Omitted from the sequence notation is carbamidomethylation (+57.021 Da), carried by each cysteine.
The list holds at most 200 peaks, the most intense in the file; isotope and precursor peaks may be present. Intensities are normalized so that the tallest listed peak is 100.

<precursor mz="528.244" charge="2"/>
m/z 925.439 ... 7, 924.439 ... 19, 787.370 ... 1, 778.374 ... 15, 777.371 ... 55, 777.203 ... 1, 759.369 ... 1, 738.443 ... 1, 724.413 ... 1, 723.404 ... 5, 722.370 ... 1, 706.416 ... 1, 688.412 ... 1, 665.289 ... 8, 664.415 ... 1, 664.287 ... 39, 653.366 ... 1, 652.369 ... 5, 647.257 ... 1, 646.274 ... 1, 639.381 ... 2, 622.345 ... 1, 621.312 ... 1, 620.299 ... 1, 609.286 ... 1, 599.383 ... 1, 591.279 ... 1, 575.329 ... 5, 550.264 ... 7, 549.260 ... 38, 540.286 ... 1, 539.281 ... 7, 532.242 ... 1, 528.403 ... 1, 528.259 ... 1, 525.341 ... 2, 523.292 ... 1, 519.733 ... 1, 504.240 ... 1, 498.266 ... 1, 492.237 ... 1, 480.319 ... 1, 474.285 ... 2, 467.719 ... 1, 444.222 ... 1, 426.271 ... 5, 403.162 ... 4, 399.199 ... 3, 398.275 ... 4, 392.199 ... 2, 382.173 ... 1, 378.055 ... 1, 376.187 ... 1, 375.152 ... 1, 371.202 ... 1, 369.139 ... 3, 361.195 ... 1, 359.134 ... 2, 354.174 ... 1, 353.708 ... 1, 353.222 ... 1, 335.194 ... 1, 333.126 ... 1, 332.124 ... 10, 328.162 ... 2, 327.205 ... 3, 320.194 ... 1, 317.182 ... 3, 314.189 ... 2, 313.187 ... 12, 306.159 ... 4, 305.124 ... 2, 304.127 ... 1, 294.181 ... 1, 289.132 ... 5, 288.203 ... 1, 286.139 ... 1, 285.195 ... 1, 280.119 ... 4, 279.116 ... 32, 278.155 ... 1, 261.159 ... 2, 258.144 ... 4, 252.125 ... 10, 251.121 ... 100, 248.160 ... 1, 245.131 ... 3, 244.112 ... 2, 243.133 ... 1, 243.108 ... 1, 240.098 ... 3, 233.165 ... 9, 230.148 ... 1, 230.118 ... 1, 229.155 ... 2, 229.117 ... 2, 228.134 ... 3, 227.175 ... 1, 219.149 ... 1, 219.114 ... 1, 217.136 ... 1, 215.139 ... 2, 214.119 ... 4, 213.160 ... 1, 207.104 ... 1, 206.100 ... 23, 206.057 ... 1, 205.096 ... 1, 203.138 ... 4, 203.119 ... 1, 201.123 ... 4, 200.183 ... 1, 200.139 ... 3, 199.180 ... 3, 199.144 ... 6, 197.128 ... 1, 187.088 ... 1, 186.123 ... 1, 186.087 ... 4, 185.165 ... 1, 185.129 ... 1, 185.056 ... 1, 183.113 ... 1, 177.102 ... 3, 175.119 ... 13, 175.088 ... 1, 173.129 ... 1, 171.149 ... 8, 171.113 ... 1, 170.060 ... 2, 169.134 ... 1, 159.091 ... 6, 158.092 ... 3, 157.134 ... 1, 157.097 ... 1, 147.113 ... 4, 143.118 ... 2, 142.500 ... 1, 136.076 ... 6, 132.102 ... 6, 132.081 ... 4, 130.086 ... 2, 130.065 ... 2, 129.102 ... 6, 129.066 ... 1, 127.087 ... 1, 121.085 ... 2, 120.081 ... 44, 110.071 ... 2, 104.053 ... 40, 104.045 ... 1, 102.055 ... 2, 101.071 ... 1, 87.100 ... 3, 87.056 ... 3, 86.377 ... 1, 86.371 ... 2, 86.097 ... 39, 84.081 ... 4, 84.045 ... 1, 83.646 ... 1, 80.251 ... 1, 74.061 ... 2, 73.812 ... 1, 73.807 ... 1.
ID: MFLDGWMR, probability 99%
Matched intensity: 65% | Backbone bonds with an ion: 7 of 7 | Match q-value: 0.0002 | Protein: 4-coumarate--CoA ligase (PSYICH_LOCUS8613, A0A9P0GCQ5) | Species: Psylliodes chrysocephalus | Neutral mass: 1054.473 Da | Order not fixed by the main ion series: none
Ion assignments: y1 at 175.12, y2 at 306.16, y3 at 492.24, y4 at 549.26, y5 at 664.29, y6 at 777.37, y7 at 924.44, b2 at 279.12, b3 at 392.20, y1-NH3 at 158.09, y2-NH3 at 289.13, y5-H2O at 646.27, y5-NH3 at 647.26, a2 at 251.12, precursor-NH3++ at 519.73, int. LD-CO at 201.12, int. LD at 229.12, int. FL-CO at 233.17, int. FL at 261.16, int. LDG at 286.14, int. DGW at 359.13, int. FLD at 376.19, Imm-L/I at 86.10, Imm-M at 104.05, Imm-F at 120.08, Imm-W at 159.09, Imm-F isotope at 121.09, a2 isotope at 252.13, b2 isotope at 280.12, y4 isotope at 550.26, y5 isotope at 665.29, y6 isotope at 778.37, y7 isotope at 925.44

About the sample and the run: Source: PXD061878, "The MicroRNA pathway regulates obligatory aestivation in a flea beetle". Sample from Psylliodes chrysocephalus. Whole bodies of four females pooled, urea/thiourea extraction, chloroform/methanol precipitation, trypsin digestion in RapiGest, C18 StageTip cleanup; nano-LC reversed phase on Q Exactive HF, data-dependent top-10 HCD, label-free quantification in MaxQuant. Sample details: material: whole body, adult females (pool of 4). The proteins had been digested by trypsin. Ions fragmented via HCD.